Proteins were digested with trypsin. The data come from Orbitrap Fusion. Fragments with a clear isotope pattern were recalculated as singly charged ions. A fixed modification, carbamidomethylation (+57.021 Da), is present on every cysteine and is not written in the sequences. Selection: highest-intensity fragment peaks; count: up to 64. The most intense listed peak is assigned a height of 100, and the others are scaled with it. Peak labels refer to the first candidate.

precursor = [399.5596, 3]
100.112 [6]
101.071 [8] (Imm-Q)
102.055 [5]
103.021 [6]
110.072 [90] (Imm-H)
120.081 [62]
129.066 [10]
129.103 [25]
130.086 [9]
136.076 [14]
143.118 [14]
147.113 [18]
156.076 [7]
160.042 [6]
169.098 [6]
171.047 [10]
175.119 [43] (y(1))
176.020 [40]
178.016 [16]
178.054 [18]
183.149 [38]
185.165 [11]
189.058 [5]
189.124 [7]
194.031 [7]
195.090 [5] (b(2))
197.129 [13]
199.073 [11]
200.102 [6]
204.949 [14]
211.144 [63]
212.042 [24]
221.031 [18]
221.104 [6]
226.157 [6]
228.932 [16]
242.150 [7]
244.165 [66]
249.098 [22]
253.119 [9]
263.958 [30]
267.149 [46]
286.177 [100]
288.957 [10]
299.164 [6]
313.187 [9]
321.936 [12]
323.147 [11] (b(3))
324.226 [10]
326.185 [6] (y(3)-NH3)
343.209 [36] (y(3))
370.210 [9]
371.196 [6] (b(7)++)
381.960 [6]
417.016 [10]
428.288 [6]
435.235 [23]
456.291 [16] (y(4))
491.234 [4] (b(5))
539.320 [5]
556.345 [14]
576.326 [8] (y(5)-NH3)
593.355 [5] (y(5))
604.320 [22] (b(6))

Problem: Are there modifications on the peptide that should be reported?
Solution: No modifications to list.

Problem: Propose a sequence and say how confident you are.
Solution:
1. HGQPALHLPAR: near certain

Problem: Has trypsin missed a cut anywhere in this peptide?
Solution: There are none.

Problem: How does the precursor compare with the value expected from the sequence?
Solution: The theoretical value, m/z 399.5598, yields a relative error of -0.4 ppm.